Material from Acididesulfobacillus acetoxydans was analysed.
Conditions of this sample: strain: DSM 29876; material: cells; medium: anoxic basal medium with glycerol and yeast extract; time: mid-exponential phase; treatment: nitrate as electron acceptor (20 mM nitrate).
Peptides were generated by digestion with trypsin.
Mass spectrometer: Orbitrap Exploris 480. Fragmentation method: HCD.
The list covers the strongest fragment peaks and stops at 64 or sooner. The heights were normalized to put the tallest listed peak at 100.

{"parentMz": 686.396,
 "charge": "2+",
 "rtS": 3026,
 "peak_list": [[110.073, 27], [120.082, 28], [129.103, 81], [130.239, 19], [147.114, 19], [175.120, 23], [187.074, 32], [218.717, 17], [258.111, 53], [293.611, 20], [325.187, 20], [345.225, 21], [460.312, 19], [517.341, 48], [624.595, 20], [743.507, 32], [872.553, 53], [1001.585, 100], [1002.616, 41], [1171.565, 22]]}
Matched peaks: 147.114 [y1] | 460.312 [y4] | 517.341 [y5] | 743.507 [y7] | 872.553 [y8] | 1001.585 [y9] | 187.074 [b2] | 258.111 [b3] | 129.103 [y1-H2O]
Candidate peptides: {"EGAIEELIGVLTK": "99%"}
Calculated monoisotopic mass: 1370.7657 Da
Matched intensity: 63%
Cleavages seen: 8 of 12
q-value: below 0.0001
Taxon: Acididesulfobacillus acetoxydans
Observed mass: 1370.777 Da
Order not fixed by the main ion series: E1-G2, V10-T12